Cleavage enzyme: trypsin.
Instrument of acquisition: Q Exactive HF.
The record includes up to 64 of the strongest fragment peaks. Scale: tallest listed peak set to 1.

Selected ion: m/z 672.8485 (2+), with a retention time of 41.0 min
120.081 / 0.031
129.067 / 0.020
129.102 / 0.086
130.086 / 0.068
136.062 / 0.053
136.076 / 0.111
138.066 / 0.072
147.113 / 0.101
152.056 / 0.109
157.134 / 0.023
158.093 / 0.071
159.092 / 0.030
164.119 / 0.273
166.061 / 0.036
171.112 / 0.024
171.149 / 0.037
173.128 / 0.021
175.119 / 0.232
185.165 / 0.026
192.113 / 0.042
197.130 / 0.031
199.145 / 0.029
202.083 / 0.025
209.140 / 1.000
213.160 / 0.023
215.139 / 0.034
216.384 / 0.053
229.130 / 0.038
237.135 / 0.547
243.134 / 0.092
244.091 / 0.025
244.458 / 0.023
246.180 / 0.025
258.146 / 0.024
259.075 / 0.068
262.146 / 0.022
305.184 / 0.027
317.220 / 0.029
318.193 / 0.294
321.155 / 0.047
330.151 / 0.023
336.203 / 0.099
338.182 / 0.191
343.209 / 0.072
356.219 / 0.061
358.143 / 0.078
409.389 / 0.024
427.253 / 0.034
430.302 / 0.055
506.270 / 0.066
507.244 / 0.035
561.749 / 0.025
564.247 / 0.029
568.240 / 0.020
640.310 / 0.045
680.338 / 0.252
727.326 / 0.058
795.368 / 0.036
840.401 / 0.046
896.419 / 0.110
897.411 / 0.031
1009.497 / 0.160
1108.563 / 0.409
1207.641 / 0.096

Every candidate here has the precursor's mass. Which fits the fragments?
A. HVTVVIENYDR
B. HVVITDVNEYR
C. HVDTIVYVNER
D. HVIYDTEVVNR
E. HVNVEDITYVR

Answer: B (HVVITDVNEYR).

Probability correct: 0.99
Fragment annotation:
* 136.076 = imm Y
* 158.093 = y1-NH3+
* 171.149 = int. VV-CO
* 175.119 = y1+
* 185.165 = int. VI-CO
* 197.130 = int. IT-H2O
* 199.145 = int. VV
* 209.140 = a2+
* 213.160 = int. VI
* 215.139 = int. IT
* 237.135 = b2+
* 318.193 = b3-H2O+
* 321.155 = y2-NH3+
* 336.203 = b3+
* 338.182 = y2+
* 564.247 = y4-NH3+
* 680.338 = y5+
* 795.368 = y6+
* 896.419 = y7+
* 1009.497 = y8+
* 1108.563 = y9+
* 1207.641 = y10+